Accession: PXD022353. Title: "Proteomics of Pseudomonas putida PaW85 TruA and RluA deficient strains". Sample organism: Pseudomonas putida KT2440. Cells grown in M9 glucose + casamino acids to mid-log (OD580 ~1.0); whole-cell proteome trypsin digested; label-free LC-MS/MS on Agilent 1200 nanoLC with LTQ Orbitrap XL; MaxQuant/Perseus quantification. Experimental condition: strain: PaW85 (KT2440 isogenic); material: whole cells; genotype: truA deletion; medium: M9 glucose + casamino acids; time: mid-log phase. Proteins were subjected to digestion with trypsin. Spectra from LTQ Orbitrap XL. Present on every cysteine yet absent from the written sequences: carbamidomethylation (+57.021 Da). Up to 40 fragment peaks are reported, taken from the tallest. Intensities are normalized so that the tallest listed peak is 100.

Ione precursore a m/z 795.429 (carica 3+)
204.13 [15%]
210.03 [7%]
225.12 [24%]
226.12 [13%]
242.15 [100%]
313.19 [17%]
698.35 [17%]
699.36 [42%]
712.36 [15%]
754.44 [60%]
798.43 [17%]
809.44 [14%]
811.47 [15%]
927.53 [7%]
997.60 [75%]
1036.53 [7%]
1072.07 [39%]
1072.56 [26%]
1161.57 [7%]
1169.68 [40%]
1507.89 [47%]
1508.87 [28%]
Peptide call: LQASMTMNPQLTAPIAKGDVIGK
Confidence: probable, 90%
Other contenders: none found
Mods: none
Formula: C103H178N28O32S2
Monoisotopic mass: 2383.2603 Da
Matched intensity: 72%
From protein: serine-type D-Ala-D-Ala carboxypeptidase (dacA, Q88DM2)
Protein positions: 321-343
Protein's organism: Pseudomonas putida
Order not fixed by the main ion series: L1-Q2, S4-M7, P9-L11, T12-A13, P14-I21, G22-K23
Identified fragments: [(204.13, "y2"), (225.12, "b2-NH3"), (226.12, "internal-PQ"), (242.15, "b2"), (313.19, "b3"), (754.44, "y15++"), (811.47, "y16++"), (997.60, "y10"), (1036.53, "y20++"), (1072.07, "y21++"), (1169.68, "y12"), (1507.89, "y15")]